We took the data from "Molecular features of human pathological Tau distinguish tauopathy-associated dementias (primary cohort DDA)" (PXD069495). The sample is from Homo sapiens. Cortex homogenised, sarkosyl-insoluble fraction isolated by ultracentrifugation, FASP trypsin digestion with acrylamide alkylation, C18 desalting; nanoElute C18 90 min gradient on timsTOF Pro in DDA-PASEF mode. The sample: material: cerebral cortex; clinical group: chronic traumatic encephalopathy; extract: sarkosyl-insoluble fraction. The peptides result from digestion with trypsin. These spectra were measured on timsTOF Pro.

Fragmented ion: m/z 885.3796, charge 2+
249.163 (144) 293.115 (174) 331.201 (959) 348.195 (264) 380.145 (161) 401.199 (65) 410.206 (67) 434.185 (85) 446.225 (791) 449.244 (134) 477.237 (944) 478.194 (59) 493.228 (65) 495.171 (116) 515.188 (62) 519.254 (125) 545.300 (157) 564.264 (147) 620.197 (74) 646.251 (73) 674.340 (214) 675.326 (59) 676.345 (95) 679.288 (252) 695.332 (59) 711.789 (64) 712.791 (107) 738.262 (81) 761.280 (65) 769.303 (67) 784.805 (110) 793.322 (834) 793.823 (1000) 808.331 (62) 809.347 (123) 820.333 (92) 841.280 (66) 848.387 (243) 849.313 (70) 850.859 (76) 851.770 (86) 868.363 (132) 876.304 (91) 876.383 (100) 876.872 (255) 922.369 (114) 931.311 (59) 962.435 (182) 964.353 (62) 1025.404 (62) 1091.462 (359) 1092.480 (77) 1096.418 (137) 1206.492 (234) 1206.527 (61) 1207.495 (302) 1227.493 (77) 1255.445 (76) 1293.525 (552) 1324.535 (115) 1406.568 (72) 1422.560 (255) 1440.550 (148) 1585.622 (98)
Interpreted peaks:
mz,ion
793.823,y13++ isotope
331.201,y3
477.237,b4
793.322,y13++
446.225,y4
1293.525,y11
1091.462,y9
1207.495,y10 isotope
348.195,b3
876.872,p-NH3++
1422.560,y12
679.288,b6
848.387,y7
1206.492,y10
674.340,y6
962.435,y8
293.115,internal YE
380.145,internal YES
545.300,y5
564.264,b5
1096.418,b9
495.171,internal YESD
1324.535,b11
922.369,b8
784.805,y13-NH3++
876.383,p-H2O++
1585.622,y13
493.228,internal LYES
711.789,y12++
808.331,b7
Suggested sequence: ALYESDENC[+71.0371]EVDPSK (0.99)
Theoretical neutral mass: 1768.7462 Da
Stretches of unproven order: A1-L2, P13-K15